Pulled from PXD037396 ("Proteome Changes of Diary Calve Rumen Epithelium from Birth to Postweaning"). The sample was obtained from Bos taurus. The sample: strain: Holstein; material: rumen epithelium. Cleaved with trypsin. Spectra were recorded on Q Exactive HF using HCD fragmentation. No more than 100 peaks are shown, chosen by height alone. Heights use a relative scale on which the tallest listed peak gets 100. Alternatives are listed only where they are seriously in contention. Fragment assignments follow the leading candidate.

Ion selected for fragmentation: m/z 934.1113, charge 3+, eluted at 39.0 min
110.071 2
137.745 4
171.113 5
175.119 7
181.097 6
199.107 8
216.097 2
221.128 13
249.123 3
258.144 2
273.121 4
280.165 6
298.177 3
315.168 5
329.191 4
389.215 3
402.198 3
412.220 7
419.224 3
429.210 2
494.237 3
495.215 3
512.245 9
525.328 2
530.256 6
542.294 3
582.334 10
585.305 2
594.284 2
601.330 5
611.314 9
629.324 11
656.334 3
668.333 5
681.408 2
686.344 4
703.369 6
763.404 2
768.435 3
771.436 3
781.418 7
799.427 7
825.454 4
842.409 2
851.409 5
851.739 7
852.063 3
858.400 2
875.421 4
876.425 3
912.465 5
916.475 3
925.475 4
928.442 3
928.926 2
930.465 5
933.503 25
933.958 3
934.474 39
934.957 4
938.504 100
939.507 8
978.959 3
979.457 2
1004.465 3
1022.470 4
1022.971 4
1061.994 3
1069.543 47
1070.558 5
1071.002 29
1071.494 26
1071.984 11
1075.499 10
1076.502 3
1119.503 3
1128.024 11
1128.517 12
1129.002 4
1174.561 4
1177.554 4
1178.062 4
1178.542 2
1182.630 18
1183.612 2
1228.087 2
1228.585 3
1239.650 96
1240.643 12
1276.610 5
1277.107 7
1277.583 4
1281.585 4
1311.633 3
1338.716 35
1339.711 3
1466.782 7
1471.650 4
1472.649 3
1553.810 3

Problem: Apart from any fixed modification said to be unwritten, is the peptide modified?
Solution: Yes, modified as follows: carbamidomethylation on C14.

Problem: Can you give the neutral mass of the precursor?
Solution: 2799.312 Da = 3 × (m/z − 1.00728).

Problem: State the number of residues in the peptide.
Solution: Peptide length = 26 residues.

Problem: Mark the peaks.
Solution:
- y_1 +R, 175.12
- y_3 +VD, 389.22
- y_6 +KAD, 703.37
- y_8 +GD, 875.42
- y_9 +E, 1004.47
- y_10 +A, 1075.50
- y_11 +V, 1174.56
- y_12 +H, 1311.63
- y_13 +C(+57.02), 1471.65
- y_15^2+ +VI, 842.41
- y_17^2+ +GD, 928.44
- y_18^2+ +T, 978.96
- y_19^2+ +S, 1022.47
- y_20^2+ +P, 1071.00
- y_21^2+ +N, 1128.02
- y_22^2+ +V, 1177.55
- y_23^2+ +T, 1228.09
- y_24^2+ +P, 1276.61
- y_24^3+, 851.41
- b_2 +TF, 249.12
- y_2-17, 273.12
- y_6-17, 686.34
- y_8-17, 858.40
- y_20-18^2+, 1061.99
- y_21-17^2+, 1119.50
- b_4-18, 429.21
- a_2, 221.13
- int(PTV-18), 280.17
- int(PTV), 298.18
- int(PTVN), 412.22
- immonium H, 110.07
- y_24^3+ isotope, 851.74
- y_8 isotope, 876.43
- y_18^2+ isotope, 979.46
- y_19^2+ isotope, 1022.97
- y_20^2+ isotope, 1071.49
- y_10 isotope, 1076.50
- y_21^2+ isotope, 1128.52
- y_22^2+ isotope, 1178.06
- y_23^2+ isotope, 1228.59
- y_24^2+ isotope, 1277.11
- y_13 isotope, 1472.65

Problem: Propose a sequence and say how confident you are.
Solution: TFPTVNPSTGDVIC(+57.02)HVAEGDKADVDR 99%
Probable co-eluting peptide: SGLGSQVGLM(+15.99)PGSVGPVGPR, 2+, precursor 934.49. Ions: b_3 258.14, b_4 315.17, y_3 329.19, b_5 402.20, b_6 530.26, y_6 582.33, b_7 629.32, y_7 681.41, y_8 768.44, b_9 799.43, y_9 825.45, y_11 1069.54, y_12 1182.63, y_13 1239.65, y_14 1338.72, y_15 1466.78, y_16 1553.81